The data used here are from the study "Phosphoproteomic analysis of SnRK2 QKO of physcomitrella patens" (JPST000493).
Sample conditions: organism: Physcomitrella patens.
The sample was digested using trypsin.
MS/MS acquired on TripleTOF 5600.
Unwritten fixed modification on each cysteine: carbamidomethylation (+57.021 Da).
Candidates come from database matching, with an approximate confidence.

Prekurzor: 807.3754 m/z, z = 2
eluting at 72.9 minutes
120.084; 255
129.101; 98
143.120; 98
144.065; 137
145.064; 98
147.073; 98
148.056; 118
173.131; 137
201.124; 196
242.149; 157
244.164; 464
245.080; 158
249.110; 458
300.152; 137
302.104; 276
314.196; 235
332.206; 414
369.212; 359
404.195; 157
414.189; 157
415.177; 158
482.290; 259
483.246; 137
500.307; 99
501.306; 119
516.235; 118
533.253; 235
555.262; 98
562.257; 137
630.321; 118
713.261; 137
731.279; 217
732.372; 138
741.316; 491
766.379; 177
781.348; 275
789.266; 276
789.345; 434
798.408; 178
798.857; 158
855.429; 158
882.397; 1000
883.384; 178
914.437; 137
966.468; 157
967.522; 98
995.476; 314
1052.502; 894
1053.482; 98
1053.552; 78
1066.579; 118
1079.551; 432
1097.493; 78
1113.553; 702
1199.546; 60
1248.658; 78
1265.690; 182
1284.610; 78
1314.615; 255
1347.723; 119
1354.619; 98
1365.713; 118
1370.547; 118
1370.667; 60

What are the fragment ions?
{"y(2) +PK": 244.16, "y(6)": 781.35, "y(7) +T": 882.40, "y(8) +I": 995.48, "y(9) +G": 1052.50, "y(11) +DF": 1314.62, "b(3) +LGE": 300.15, "b(4) +D": 415.18, "y(1)-H2O": 129.10, "a(2)": 143.12, "precursor-NH3²⁺": 798.86}

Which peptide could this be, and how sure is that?
LGEDFGITCTFEPK
Match probability: 0.99

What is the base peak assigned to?
m/z 882.397 is identified as y(7), representing the last 7 residues (TCTFEPK), charge 1+.

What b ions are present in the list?
b3 and b4.